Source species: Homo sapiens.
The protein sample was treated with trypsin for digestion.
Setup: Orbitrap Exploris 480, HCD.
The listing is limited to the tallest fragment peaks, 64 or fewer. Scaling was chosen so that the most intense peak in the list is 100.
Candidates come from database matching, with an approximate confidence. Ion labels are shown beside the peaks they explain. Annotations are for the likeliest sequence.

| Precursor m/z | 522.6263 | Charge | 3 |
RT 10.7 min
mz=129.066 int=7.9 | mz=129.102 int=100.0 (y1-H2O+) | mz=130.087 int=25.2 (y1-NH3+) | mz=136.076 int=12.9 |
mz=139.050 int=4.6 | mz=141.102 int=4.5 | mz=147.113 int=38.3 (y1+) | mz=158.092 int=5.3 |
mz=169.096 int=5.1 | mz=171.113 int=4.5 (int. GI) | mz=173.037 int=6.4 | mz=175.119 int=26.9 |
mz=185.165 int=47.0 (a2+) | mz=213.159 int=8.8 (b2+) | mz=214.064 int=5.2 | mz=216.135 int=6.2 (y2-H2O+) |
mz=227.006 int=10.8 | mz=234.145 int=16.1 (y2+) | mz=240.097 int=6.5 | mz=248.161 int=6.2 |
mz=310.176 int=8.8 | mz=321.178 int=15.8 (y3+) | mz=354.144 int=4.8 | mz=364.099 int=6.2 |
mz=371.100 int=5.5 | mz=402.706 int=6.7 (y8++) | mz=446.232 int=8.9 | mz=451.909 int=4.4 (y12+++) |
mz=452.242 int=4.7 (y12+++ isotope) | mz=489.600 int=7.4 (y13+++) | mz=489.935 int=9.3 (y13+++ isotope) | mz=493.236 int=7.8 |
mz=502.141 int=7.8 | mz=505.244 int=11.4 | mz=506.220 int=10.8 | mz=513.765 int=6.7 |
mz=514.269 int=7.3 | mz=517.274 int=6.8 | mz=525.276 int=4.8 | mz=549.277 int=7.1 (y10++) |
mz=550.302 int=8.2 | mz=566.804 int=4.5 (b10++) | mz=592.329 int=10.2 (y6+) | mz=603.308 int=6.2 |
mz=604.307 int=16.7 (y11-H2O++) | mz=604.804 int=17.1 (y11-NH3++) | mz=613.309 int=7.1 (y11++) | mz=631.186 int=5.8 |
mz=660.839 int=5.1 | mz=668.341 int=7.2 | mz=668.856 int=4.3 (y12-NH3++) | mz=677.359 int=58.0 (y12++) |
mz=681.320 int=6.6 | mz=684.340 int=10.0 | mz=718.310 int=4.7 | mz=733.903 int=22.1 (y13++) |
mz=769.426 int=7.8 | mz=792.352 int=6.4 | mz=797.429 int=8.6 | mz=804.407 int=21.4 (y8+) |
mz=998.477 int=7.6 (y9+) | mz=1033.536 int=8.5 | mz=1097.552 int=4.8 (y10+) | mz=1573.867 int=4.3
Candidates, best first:
#1 VLKQVH(cam)PDTGISSK (confidence 0.90)
PTMs: carbamidomethylation on H6; Molecular formula: C68H116N20O22; Error: -0.1 ppm; Explained intensity: 62%; Bond coverage: 11 of 13; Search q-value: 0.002